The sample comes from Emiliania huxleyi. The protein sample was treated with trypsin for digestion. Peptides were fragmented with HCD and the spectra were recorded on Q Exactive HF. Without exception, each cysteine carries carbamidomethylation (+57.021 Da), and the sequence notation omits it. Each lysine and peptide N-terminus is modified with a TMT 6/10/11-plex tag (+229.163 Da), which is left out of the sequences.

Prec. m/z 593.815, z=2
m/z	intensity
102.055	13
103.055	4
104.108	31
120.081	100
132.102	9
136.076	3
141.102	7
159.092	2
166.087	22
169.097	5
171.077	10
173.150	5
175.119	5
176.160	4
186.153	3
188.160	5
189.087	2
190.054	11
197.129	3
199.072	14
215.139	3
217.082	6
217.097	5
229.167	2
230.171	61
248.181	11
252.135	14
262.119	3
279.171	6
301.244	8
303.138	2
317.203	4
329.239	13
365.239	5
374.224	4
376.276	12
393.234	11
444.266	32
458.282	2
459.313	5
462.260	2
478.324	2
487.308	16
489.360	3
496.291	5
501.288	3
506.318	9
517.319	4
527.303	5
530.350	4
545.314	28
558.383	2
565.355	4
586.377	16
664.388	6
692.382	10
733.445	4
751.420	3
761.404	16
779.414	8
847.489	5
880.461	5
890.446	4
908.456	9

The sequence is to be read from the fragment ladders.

Precursor record: m/z 593.815 | charge 2+ | neutral mass 1185.615 Da.

b ions, from the N-terminus, starting at a proton (1.007):
b1 329.239: +328.232 = V with the terminal +229.16
b2 444.266: +115.027 = D
b3 545.314: +101.048 = T
b4 692.382: +147.068 = F
b5 779.414: +87.032 = S
b6 908.456: +129.042 = E
From the final b ion to the whole peptide (MH+ minus water): 260.16 = a gap that could be F + L/I

Partial sequence: VDTFSE<gap 260.16>.

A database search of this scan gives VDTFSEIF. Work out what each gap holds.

Gap 260.16 -> IF (260.152)
Total: 1185.612 Da calculated, 1185.615 Da from the precursor.

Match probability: 99%
Ions assigned: immonium F at 120.081, cleaved tag at 230.171, b2+ at 444.266, b3+ at 545.314, y1+ at 166.087, b5-H2O+ at 761.404, int DT-H2O at 199.072, immonium E at 102.055, b1+ at 329.239, b4+ at 692.382, b6+ at 908.456, b5+ at 779.414, a1+ at 301.244, a4+ at 664.388, int DT at 217.082, y2+ at 279.171, a6+ at 880.461, b3-H2O+ at 527.303, b6-H2O+ at 890.446, a3+ at 517.319, a5+ at 751.420, int DT-CO at 189.087